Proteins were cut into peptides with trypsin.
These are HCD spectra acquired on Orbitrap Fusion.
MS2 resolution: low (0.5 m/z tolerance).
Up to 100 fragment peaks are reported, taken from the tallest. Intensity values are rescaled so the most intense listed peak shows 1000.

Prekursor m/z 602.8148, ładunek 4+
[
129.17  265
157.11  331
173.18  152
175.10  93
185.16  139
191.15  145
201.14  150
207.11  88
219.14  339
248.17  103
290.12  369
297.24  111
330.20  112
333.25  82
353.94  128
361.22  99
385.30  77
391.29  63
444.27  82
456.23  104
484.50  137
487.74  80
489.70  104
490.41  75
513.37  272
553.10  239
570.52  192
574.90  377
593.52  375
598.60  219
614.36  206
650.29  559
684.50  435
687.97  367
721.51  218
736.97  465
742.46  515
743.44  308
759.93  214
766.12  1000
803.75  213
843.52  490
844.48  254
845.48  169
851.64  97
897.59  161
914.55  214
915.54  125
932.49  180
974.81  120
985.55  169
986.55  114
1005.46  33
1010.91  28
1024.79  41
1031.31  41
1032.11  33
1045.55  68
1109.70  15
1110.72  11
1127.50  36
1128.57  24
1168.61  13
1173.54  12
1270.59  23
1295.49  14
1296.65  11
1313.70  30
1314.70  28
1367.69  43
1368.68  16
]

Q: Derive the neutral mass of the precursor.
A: First m/z − 1.00728, then × 4: 2407.230 Da.

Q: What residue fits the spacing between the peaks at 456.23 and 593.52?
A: The spacing comes out at 137.29. That corresponds to histidine (H), residue mass 137.06.

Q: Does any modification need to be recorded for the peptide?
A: Modifications to report: none.

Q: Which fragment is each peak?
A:
248.17	y2
385.30	y3
456.23	y4
593.52	y5
297.24	y5++
353.94	y6++
1127.50	y9
1313.70	y11
721.51	y12++
974.81	y16++
650.29	y16+++
1031.31	y17++
687.97	y17+++
736.97	y18+++
766.12	y19+++
201.14	b2
484.50	b8++
129.17	y1-H2O
330.20	b3-H2O
173.18	a2
1128.57	y9 isotope
1314.70	y11 isotope

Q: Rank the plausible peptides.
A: ISFLHQQLKGEYEELHAHTK
Certainty: near certain

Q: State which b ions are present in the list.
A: b2 and b8.